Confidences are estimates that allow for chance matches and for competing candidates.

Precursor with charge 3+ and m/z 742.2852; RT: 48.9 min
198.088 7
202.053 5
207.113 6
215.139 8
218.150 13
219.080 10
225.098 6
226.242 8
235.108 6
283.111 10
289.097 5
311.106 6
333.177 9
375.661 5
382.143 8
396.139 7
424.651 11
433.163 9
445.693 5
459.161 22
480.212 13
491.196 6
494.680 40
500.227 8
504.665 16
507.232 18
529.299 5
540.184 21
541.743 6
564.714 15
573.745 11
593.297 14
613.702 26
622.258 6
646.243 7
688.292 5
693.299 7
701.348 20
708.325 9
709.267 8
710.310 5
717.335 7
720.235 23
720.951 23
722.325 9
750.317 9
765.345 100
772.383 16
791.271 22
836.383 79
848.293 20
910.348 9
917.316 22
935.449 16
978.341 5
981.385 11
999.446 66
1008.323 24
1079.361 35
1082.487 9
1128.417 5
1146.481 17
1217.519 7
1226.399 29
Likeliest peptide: HSNS[Phospho]VDAGC[Carbamidomethyl]AM[Oxidation]YAGDIM[Oxidation]DAK 0.90 / HS[Phospho]NSVDAGC[Carbamidomethyl]AM[Oxidation]YAGDIM[Oxidation]DAK 0.10
PTMs: phosphorylation on S4, carbamidomethylation on C9, oxidation on M11 and oxidation on M17 | Formula: C85H134N25O37PS3 | Theoretical neutral mass: 2223.8272 Da | Precursor error: +2.9 ppm | Explained intensity: 83% | Backbone bonds with an ion: 14 of 19 | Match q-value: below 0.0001 | Measured neutral mass: 2223.834 Da | Residues whose order the peaks leave open: H1-S2, N3-D6, A19-K20
Peak labels, assuming the first: 207.113: internal YA-CO | 218.150: y2+ | 219.080: internal AM[Oxidation] | 225.098: b2+ | 235.108: internal YA | 283.111: internal M[Oxidation]Y-CO | 289.097: internal AGC[Carbamidomethyl] | 311.106: internal M[Oxidation]Y | 333.177: y3+ | 375.661: b8-H3PO4++ | 382.143: internal AM[Oxidation]Y | 396.139: b7++ | 424.651: b8++ | 480.212: y4+ | 491.196: b10-H3PO4++ | 500.227: y9++ | 504.665: b9++ | 507.232: b5-H3PO4+ | 529.299: y5-CH4SO+ | 540.184: b10++ | 541.743: y10-CH4SO++ | 564.714: b11-H3PO4++ | 573.745: y10++ | 593.297: y5+ | 613.702: b11++ | 622.258: b6-H3PO4+ | 646.243: b12-H3PO4++ | 693.299: b7-H3PO4+ | 701.348: y7-CH4SO+ | 708.325: y6+ | 720.235: b6+ | 720.951: p-CH4SO+++ | 750.317: b8-H3PO4+ | 765.345: y7+ | 772.383: y8-CH4SO+ | 791.271: b7+ | 836.383: y8+ | 848.293: b8+ | 910.348: b9-H3PO4+ | 935.449: y9-CH4SO+ | 981.385: b10-H3PO4+ | 999.446: y9+ | 1008.323: b9+ | 1079.361: b10+ | 1082.487: y10-CH4SO+ | 1128.417: b11-H3PO4+ | 1146.481: y10+ | 1217.519: y11+ | 1226.399: b11+

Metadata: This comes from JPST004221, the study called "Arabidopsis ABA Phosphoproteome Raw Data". The biological material was derived from Arabidopsis thaliana. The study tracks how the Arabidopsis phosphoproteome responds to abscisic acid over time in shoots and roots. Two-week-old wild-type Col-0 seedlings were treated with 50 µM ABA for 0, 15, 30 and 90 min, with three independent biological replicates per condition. Conditions of this sample: strain: Col-0; genotype: wild type; material: shoot; treatment: abscisic acid (ABA); dose: 50 µM; time: 90 min; extract: phosphopeptide enrichment (HAMMOC). Enzymatic digestion was performed using trypsin. The instrument was Q Exactive, and the fragmentation method was HCD.